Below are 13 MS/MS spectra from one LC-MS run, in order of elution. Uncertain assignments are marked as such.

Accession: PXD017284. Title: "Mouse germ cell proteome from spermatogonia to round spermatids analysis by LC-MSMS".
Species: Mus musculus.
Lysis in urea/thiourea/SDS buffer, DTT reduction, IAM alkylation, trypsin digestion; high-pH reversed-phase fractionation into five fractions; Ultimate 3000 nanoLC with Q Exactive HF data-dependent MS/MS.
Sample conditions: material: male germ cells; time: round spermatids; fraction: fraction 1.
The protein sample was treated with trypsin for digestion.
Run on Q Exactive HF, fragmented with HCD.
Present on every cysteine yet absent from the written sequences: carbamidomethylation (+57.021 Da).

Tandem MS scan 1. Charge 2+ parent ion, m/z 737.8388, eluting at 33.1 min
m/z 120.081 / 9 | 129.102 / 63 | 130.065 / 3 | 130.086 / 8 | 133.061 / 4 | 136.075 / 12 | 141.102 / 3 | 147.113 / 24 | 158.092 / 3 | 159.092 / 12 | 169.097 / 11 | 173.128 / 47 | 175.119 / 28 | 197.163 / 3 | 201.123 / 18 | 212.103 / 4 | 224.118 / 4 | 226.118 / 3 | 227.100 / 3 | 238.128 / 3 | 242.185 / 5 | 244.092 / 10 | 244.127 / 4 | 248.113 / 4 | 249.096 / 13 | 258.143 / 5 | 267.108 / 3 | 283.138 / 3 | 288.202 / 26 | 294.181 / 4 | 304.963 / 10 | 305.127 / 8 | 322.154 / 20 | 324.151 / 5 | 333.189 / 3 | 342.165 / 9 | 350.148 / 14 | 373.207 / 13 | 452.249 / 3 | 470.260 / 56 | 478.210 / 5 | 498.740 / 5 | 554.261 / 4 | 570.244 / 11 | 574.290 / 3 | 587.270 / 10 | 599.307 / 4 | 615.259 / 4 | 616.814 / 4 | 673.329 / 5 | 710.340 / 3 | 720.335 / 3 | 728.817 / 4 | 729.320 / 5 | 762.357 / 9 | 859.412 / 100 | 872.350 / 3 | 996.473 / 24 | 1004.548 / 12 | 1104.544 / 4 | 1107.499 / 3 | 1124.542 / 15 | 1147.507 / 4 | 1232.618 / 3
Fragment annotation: 175.12 is y1+, 288.20 is y2+, 762.36 is y6+, 859.41 is y7+, 996.47 is y8+, 498.74 is y8++, 1124.54 is y9+, 350.15 is b2+, 478.21 is b3+, 615.26 is b4+, 158.09 is y1-NH3+, 1107.50 is y9-NH3+, 554.26 is y9-NH3++, 322.15 is a2+, 587.27 is a4+, 728.82 is parent-NH3++, 136.08 is Y immonium, 159.09 is W immonium, 729.32 is parent-NH3++ iso1
Leading candidate: WYQHPSEEELR isolated at M+1 - 99%
Theoretical neutral mass: 1472.6684 Da
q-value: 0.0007

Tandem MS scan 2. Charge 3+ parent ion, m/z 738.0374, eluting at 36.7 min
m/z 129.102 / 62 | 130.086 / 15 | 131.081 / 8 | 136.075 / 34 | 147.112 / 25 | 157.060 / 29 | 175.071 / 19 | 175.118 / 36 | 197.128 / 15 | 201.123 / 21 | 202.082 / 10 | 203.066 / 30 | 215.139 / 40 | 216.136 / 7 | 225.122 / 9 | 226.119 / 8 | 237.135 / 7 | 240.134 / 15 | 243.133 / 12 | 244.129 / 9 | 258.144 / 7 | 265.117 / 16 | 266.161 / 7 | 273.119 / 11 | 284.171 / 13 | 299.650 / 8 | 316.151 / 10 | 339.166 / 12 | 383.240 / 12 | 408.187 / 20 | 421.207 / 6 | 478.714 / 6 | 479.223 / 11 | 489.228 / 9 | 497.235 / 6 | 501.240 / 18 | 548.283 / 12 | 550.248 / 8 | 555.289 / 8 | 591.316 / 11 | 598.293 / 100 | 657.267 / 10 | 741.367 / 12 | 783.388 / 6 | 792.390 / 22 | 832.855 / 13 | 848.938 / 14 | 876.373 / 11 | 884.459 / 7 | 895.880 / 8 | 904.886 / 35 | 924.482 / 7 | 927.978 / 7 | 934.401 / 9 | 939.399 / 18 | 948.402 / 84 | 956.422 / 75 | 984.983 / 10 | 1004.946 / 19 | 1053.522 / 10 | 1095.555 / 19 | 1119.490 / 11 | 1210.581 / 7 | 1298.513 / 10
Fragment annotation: 147.11 is y1+, 284.17 is y2+, 383.24 is y3+, 555.29 is y5+, 741.37 is y6+, 1095.56 is y9+, 548.28 is y9++, 1210.58 is y10+, 792.39 is y14++, 848.94 is y15++, 884.46 is y16++, 927.98 is y17++, 984.98 is y18++, 243.13 is b2+, 129.10 is y1-H2O+, 130.09 is y1-NH3+, 266.16 is y2-H2O+, 783.39 is y14-H2O++, 225.12 is b2-H2O+, 339.17 is b3-H2O+, 497.24 is b5-H2O+, 598.29 is b12-H2O++, 215.14 is a2+, 273.12 is internal NSA
Leading candidate: ELNSAIGTSKDPEKWGDVHK isolated at M+1 - 99%
Theoretical neutral mass: 2210.0968 Da
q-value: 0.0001

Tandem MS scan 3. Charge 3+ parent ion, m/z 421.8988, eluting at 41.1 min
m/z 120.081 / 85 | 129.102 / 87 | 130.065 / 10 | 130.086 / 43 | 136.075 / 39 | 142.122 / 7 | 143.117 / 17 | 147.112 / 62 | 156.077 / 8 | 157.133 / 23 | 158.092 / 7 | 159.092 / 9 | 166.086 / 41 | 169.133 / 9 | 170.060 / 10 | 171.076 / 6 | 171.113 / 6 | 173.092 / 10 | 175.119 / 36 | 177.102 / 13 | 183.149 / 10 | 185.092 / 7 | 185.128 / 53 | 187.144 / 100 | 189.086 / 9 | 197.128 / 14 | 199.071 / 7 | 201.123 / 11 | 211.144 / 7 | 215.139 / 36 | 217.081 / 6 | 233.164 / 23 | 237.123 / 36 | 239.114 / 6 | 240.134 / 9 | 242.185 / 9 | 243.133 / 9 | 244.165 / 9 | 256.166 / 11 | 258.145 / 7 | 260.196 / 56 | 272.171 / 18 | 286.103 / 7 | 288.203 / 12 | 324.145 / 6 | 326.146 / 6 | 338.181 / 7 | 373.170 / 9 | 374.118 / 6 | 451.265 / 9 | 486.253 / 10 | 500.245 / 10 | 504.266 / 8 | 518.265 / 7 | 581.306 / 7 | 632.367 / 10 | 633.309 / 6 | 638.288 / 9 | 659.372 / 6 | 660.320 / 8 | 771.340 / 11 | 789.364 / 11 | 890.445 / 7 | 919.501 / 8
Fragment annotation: 147.11 is y1+, 260.20 is y2+, 504.27 is y4+, 919.50 is y8+, 215.14 is b2+, 129.10 is y1-H2O+, 130.09 is y1-NH3+, 242.19 is y2-H2O+, 486.25 is y4-H2O+, 197.13 is b2-H2O+, 187.14 is a2+, 373.17 is internal KED
Leading candidate: TLESSLKEDIK isolated at M+1 - 99%
Theoretical neutral mass: 1261.6765 Da
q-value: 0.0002

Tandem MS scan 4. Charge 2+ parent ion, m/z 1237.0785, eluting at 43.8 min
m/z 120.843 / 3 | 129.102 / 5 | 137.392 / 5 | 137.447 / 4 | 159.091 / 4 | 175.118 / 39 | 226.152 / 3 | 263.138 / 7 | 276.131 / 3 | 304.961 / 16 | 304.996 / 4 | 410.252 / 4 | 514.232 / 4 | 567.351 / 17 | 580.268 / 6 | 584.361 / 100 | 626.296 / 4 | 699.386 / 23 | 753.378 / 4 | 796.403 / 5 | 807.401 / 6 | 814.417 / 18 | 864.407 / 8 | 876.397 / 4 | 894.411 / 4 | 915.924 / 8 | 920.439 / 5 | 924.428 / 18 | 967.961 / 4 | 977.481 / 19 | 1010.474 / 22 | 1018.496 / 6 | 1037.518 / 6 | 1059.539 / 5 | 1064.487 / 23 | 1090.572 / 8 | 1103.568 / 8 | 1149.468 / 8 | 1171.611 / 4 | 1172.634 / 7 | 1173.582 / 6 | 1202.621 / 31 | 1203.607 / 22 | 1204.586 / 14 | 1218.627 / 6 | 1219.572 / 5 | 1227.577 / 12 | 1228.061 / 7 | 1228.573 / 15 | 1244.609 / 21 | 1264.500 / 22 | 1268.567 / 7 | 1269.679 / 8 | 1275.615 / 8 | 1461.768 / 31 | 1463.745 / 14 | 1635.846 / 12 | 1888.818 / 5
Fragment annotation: 175.12 is y1+, 584.36 is y5+, 699.39 is y6+, 814.42 is y7+, 924.43 is y20++, 967.96 is y21++, 263.14 is b2+, 1018.50 is b10+, 1204.59 is b12+, 1888.82 is b20+, 796.40 is y7-H2O+, 626.30 is y13-NH3++, 915.92 is y20-NH3++, 1227.58 is parent-H2O++, 1228.06 is parent-NH3++, 410.25 is internal GPVR, 1228.57 is parent-NH3++ iso1
Leading candidate: VYFQSPPGAAGEGPGGADDDGPVRR isolated at M+1 - 90%
Theoretical neutral mass: 2471.1466 Da
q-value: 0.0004

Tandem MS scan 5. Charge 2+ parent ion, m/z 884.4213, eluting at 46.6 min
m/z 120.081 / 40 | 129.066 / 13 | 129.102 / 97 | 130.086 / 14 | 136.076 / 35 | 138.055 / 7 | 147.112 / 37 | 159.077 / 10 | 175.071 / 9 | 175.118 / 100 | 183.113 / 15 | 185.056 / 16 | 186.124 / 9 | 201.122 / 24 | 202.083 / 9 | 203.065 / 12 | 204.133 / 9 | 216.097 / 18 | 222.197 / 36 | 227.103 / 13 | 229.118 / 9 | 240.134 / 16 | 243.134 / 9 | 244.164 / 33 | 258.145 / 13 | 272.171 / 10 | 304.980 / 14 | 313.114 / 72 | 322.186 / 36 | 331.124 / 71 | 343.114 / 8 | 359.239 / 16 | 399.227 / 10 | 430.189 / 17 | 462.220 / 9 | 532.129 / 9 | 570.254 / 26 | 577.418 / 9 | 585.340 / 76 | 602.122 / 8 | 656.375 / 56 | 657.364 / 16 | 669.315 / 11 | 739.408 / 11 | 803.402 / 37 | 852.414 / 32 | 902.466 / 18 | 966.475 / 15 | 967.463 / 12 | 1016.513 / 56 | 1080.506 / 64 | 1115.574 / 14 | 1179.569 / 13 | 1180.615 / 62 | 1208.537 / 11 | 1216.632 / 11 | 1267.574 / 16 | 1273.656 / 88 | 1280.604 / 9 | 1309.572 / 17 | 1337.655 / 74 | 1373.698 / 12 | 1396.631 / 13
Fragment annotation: 175.12 is y1+, 359.24 is y3+, 585.34 is y5+, 656.38 is y6+, 803.40 is y7+, 966.48 is y8+, 1080.51 is y9+, 1179.57 is y10+, 1337.66 is y12+, 203.07 is b2+, 331.12 is b3+, 430.19 is b4+, 739.41 is y7-CH4SO+, 902.47 is y8-CH4SO+, 1016.51 is y9-CH4SO+, 1115.57 is y10-CH4SO+, 1216.63 is y11-CH4SO+, 1273.66 is y12-CH4SO+, 185.06 is b2-H2O+, 313.11 is b3-H2O+, 570.25 is b6-H2O+, 669.32 is b7-H2O+, 175.07 is a2+, 159.08 is internal GT, 183.11 is internal TV-H2O, 201.12 is internal TV, 216.10 is internal SQ, 227.10 is internal PE, 240.13 is internal VGT-H2O, 258.15 is internal VGT, 136.08 is Y immonium
Leading candidate: DSQVGTVNYM(ox)APEAIR isolated at M+1 - 99%
Theoretical neutral mass: 1765.8305 Da
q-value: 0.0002

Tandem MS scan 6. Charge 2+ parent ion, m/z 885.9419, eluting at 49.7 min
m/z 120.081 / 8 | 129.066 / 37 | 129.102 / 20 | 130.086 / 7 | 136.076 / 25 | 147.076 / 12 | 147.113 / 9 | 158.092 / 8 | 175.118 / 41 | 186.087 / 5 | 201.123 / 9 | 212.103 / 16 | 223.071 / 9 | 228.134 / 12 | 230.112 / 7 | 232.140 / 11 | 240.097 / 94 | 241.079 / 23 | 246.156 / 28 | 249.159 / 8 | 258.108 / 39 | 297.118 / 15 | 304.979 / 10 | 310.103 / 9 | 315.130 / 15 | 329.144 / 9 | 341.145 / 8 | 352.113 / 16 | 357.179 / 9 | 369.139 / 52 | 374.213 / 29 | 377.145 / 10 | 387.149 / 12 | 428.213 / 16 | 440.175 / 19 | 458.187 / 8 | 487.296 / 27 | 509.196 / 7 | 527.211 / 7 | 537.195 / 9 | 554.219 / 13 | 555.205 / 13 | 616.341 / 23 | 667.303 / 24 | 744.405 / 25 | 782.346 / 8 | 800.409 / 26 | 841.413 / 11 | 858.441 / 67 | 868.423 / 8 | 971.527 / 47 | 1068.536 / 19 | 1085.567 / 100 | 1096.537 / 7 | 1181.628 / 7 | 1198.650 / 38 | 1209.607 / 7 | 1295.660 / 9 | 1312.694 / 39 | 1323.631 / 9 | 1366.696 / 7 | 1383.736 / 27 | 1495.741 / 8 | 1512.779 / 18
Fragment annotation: 175.12 is y1+, 246.16 is y2+, 374.21 is y3+, 487.30 is y4+, 616.34 is y5+, 744.41 is y6+, 858.44 is y7+, 971.53 is y8+, 1085.57 is y9+, 1198.65 is y10+, 1312.69 is y11+, 1383.74 is y12+, 1512.78 is y13+, 258.11 is b2+, 387.15 is b3+, 458.19 is b4+, 158.09 is y1-NH3+, 841.41 is y7-NH3+, 1068.54 is y9-NH3+, 1181.63 is y10-NH3+, 1295.66 is y11-NH3+, 1366.70 is y12-NH3+, 1495.74 is y13-NH3+, 240.10 is b2-H2O+, 241.08 is b2-NH3+, 369.14 is b3-H2O+, 440.18 is b4-H2O+, 554.22 is b5-H2O+, 555.21 is b5-NH3+, 667.30 is b6-H2O+, 230.11 is a2+, 186.09 is internal AN, 228.13 is internal NL, 297.12 is internal EAN-H2O, 315.13 is internal EAN, 329.14 is internal QEA, 428.21 is internal EANL
Leading candidate: EQEANLNLNQELQAR isolated at M+1 - 99%
Theoretical neutral mass: 1768.8704 Da
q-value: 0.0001

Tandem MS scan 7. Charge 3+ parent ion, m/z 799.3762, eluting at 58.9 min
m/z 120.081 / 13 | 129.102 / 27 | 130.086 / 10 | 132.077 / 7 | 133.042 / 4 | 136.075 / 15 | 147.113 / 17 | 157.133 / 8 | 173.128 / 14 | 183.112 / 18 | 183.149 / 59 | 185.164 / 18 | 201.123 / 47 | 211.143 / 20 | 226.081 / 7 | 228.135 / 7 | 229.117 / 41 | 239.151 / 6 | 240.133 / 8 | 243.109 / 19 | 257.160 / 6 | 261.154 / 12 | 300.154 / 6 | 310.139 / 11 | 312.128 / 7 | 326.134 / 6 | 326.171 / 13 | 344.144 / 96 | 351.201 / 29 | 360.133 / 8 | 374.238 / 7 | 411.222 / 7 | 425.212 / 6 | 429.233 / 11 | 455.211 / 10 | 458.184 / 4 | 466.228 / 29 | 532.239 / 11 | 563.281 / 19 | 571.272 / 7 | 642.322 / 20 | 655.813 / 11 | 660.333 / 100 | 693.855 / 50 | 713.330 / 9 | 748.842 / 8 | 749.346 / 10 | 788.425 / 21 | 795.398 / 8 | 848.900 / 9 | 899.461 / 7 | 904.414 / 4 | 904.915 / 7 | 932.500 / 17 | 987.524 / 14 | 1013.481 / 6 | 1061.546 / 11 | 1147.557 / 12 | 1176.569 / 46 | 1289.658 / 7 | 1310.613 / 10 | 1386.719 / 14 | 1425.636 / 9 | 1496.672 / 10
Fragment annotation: 147.11 is y1+, 351.20 is y3+, 466.23 is y4+, 563.28 is y5+, 660.33 is y6+, 788.43 is y7+, 987.52 is y9+, 1147.56 is y10+, 1310.61 is y11+, 655.81 is y11++, 1425.64 is y12+, 713.33 is y12++, 1496.67 is y13+, 748.84 is y13++, 848.90 is y15++, 229.12 is b2+, 344.14 is b3+, 571.27 is b5+, 129.10 is y1-H2O+, 130.09 is y1-NH3+, 904.41 is y16-NH3++, 326.13 is b3-H2O+, 201.12 is a2+, 228.14 is internal LN, 243.11 is internal NQ, 257.16 is internal QK, 300.15 is internal LAD, 310.14 is internal PPN(deam), 360.13 is internal CAQ, 458.18 is internal DDLN, 120.08 is F immonium, 133.04 is C(cam) immonium, 136.08 is Y immonium, 749.35 is y13++ iso1, 904.92 is y16-NH3++ iso1
Leading candidate: LDDLNQSLADYCAQKPPN(deam)GFK isolated at M+1 - 70%; another sequence or form - 30%

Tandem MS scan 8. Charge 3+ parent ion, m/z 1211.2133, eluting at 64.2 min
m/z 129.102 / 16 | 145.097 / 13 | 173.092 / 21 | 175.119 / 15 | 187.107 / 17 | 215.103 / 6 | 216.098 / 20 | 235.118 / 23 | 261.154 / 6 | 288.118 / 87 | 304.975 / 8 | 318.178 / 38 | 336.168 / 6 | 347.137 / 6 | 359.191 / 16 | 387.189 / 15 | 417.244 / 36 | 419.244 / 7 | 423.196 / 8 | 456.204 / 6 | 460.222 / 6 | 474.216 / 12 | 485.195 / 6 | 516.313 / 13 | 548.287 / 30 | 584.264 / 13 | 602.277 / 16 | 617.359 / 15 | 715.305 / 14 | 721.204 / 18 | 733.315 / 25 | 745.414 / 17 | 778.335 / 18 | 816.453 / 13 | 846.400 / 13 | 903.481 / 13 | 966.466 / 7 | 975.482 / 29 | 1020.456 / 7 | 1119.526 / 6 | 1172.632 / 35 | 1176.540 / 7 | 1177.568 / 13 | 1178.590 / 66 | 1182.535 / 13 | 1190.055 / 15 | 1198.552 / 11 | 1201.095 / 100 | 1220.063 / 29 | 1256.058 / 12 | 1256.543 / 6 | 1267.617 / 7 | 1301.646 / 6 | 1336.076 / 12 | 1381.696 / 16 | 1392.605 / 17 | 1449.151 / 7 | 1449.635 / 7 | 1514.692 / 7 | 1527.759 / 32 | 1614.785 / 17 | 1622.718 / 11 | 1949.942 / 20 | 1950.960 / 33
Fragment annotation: 261.15 is y2+, 318.18 is y3+, 417.24 is y4+, 516.31 is y5+, 617.36 is y6+, 745.41 is y8+, 816.45 is y9+, 903.48 is y10+, 1172.63 is y13+, 1301.65 is y14+, 1527.76 is y16+, 1614.79 is y17+, 1949.94 is y20+, 975.48 is y20++, 1176.54 is y24++, 173.09 is b2+, 288.12 is b3+, 387.19 is b4+, 474.22 is b5+, 602.28 is b6+, 733.32 is b7+, 846.40 is b8+, 1119.53 is b10+, 1392.61 is b13+, 129.10 is y1-H2O+, 966.47 is y20-H2O++, 456.20 is b5-H2O+, 584.26 is b6-H2O+, 715.31 is b7-H2O+, 145.10 is a2+, 359.19 is a4+, 187.11 is internal VS, 215.10 is internal DV, 216.10 is internal SQ, 235.12 is internal PH, 336.17 is internal PHT, 347.14 is internal SQM, 423.20 is internal PHTS, 460.22 is internal SQML, 1950.96 is y20+ iso1
Leading candidate: TADVSQMLLCSADDGDPHTSPEEPATSAGATVVGNK isolated at M+3 - 99%
Theoretical neutral mass: 3627.6305 Da
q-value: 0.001

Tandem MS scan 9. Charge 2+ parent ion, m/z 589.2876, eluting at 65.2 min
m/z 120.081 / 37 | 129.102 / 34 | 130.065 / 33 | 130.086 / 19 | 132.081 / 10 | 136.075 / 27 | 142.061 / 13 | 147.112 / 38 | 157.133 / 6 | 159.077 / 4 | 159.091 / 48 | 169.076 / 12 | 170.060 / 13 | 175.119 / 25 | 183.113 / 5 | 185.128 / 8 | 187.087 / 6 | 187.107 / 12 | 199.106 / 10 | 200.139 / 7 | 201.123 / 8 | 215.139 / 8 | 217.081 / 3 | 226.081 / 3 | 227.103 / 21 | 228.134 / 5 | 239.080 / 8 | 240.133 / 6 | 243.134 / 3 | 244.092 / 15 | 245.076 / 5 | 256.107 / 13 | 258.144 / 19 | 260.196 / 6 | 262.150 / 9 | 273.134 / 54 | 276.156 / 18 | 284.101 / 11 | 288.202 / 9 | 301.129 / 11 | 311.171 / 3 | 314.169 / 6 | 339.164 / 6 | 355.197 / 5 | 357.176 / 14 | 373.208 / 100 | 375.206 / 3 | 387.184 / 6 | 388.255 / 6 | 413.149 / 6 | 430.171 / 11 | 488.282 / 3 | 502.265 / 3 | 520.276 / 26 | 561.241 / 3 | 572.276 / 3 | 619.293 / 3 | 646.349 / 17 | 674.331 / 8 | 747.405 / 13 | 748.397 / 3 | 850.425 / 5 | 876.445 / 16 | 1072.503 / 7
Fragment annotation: 147.11 is y1+, 276.16 is y2+, 373.21 is y3+, 520.28 is y4+, 747.41 is y6+, 876.45 is y7+, 301.13 is b2+, 430.17 is b3+, 129.10 is y1-H2O+, 130.09 is y1-NH3+, 258.14 is y2-H2O+, 355.20 is y3-H2O+, 502.27 is y4-H2O+, 284.10 is b2-NH3+, 413.15 is b3-NH3+, 273.13 is a2+, 199.11 is internal PE-CO, 200.14 is internal NI-CO, 226.08 is internal EN-H2O, 227.10 is internal PE, 228.13 is internal NI, 244.09 is internal EN, 339.16 is internal ENI-H2O, 357.18 is internal ENI, 120.08 is F immonium, 159.09 is W immonium
Leading candidate: NWENIFPEK isolated at M+1 - 98%
Theoretical neutral mass: 1175.5611 Da
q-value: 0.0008

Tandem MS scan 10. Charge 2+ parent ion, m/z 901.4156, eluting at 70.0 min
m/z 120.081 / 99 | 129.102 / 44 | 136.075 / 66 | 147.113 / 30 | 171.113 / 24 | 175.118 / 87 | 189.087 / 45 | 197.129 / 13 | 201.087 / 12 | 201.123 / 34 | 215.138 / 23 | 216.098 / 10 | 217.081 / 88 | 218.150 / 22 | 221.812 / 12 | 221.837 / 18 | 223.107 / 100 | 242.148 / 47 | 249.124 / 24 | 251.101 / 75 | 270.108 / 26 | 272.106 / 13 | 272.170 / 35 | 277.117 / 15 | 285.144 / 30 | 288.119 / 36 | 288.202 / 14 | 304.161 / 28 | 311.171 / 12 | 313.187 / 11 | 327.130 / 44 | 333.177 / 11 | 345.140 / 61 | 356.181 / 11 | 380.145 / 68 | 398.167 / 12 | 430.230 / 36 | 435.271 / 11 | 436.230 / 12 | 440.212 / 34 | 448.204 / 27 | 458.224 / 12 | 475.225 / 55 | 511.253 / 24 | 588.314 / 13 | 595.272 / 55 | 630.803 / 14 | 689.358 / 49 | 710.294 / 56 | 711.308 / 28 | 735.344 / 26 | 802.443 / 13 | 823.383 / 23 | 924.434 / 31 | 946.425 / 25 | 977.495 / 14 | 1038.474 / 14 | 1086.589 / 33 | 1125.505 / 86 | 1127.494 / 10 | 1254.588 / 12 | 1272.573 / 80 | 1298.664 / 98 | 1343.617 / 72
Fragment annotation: 147.11 is y1+, 218.15 is y2+, 333.18 is y3+, 448.20 is y4+, 595.27 is y5+, 710.29 is y6+, 823.38 is y7+, 924.43 is y8+, 1038.47 is y9+, 1125.51 is y10+, 1272.57 is y11+, 1343.62 is y12+, 217.08 is b2+, 288.12 is b3+, 345.14 is b4+, 458.22 is b5+, 129.10 is y1-H2O+, 201.12 is y2-NH3+, 270.11 is b3-H2O+, 327.13 is b4-H2O+, 440.21 is b5-H2O+, 511.25 is b6-H2O+, 189.09 is a2+, 430.23 is a5+, 171.11 is internal GL, 197.13 is internal TI-H2O, 201.09 is internal EA, 215.14 is internal TI, 216.10 is internal NT, 242.15 is internal AGL, 313.19 is internal AGLA, 120.08 is F immonium
Leading candidate: SEAGLAFSNTIDFDDAK isolated at M+1 - 99%
Theoretical neutral mass: 1799.8214 Da
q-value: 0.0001

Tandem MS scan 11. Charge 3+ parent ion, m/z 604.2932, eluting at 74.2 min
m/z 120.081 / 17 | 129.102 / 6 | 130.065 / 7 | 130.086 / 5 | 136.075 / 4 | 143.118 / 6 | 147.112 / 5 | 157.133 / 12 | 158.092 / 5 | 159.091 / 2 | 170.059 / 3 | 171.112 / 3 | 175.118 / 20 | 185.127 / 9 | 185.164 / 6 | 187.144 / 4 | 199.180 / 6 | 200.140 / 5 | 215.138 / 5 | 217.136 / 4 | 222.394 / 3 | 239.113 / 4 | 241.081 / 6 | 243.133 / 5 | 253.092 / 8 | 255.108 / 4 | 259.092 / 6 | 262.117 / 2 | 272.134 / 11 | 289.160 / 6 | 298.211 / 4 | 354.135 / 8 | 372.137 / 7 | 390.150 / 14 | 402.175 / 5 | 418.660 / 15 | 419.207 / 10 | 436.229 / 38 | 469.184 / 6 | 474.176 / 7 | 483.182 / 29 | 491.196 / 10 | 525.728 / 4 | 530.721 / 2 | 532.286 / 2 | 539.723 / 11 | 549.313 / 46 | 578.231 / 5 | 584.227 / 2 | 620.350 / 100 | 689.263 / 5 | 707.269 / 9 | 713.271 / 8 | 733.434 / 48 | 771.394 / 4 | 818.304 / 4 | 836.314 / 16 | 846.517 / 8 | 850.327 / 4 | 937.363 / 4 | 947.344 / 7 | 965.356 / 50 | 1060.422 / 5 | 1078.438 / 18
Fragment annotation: 175.12 is y1+, 289.16 is y2+, 436.23 is y3+, 549.31 is y4+, 620.35 is y5+, 733.43 is y6+, 846.52 is y7+, 253.09 is b2+, 390.15 is b3+, 491.20 is b4+, 578.23 is b5+, 707.27 is b6+, 354.14 is b6++, 836.31 is b7+, 418.66 is b7++, 965.36 is b8+, 483.18 is b8++, 1078.44 is b9+, 539.72 is b9++, 158.09 is y1-NH3+, 272.13 is y2-NH3+, 532.29 is y4-NH3+, 372.14 is b3-H2O+, 689.26 is b6-H2O+, 818.30 is b7-H2O+, 947.34 is b8-H2O+, 474.18 is b8-H2O++, 1060.42 is b9-H2O+, 530.72 is b9-H2O++, 937.36 is a8+, 157.13 is internal LA-CO, 185.13 is internal LA, 215.14 is internal EL-CO, 239.11 is internal HT, 241.08 is internal EE-H2O, 243.13 is internal EL, 259.09 is internal EE, 262.12 is internal FN, 298.21 is internal LLA, 120.08 is F immonium
Leading candidate: DHHTSEEELLAIFNR - 99%
Theoretical neutral mass: 1809.8646 Da
Error: -3.8 ppm
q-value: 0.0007

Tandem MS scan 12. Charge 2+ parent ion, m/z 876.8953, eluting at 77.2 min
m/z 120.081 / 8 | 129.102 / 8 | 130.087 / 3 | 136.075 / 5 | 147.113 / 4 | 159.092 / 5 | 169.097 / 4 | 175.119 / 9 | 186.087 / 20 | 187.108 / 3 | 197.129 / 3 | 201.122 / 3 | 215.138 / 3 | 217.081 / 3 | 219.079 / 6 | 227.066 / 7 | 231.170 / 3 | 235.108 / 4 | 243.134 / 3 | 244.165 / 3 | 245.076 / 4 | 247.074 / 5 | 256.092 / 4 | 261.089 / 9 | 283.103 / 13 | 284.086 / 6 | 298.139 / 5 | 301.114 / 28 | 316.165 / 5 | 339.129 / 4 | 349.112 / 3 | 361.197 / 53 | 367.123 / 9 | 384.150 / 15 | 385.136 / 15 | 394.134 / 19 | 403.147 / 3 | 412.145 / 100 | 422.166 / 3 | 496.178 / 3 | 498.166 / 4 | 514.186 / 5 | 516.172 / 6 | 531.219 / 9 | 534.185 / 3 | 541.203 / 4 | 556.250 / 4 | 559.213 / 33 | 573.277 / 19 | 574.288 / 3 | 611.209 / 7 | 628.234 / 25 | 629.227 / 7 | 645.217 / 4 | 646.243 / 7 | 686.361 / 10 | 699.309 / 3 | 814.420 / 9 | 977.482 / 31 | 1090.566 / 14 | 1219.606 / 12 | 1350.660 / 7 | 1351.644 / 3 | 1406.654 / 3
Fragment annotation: 175.12 is y1+, 361.20 is y2+, 573.28 is y4+, 686.36 is y5+, 814.42 is y6+, 977.48 is y7+, 1090.57 is y8+, 1219.61 is y9+, 1350.66 is y10+, 245.08 is b2+, 403.15 is b4+, 534.19 is b5+, 556.25 is y4-NH3+, 227.07 is b2-H2O+, 284.09 is b3-H2O+, 385.14 is b4-H2O+, 516.17 is b5-H2O+, 645.22 is b6-H2O+, 217.08 is a2+, 136.08 is Y immonium, 159.09 is W immonium
Leading candidate: EN(deam)GTMEIYQLPDWR - 95%
Theoretical neutral mass: 1751.7825 Da
Error: -3.7 ppm
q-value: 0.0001

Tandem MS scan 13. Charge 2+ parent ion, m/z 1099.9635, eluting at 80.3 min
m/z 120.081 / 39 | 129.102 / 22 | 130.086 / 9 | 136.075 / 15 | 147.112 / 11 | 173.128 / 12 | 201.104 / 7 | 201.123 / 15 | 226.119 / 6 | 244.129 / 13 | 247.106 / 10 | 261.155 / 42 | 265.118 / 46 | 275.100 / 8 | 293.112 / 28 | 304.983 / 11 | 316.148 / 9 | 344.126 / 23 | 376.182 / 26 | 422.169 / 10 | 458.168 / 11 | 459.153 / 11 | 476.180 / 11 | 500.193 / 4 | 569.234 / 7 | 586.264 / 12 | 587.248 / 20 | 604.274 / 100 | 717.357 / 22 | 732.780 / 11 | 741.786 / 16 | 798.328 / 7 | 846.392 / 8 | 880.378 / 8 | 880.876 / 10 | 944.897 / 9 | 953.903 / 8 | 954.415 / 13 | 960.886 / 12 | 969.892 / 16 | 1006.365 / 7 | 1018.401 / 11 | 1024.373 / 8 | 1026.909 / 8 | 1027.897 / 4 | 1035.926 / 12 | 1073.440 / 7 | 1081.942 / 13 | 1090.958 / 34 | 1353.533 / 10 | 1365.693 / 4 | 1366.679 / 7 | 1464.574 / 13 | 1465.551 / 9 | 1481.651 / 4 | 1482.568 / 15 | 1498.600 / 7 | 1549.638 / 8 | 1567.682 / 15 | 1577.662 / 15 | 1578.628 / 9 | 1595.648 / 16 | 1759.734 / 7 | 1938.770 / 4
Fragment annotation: 147.11 is y1+, 261.16 is y2+, 376.18 is y3+, 604.27 is y5+, 717.36 is y6+, 846.39 is y7+, 1759.73 is y16+, 880.38 is y16++, 953.90 is y17++, 293.11 is b2+, 1024.37 is b9+, 1353.53 is b12+, 1482.57 is b13+, 1595.65 is b14+, 1938.77 is b17+, 129.10 is y1-H2O+, 130.09 is y1-NH3+, 244.13 is y2-NH3+, 586.26 is y5-H2O+, 587.25 is y5-NH3+, 944.90 is y17-H2O++, 275.10 is b2-H2O+, 422.17 is b3-H2O+, 1006.37 is b9-H2O+, 1464.57 is b13-H2O+, 1577.66 is b14-H2O+, 265.12 is a2+, 1090.96 is parent-H2O++, 173.13 is internal SI-CO, 201.12 is internal SI, 316.15 is internal VES, 344.13 is internal PMD, 458.17 is internal PMDN, 120.08 is F immonium, 136.08 is Y immonium, 880.88 is y16++ iso1
Leading candidate: EYFGGFGEVESIELPMDNK with a calcium ion in place of two protons (+37.947 Da); the site is not settled - 90%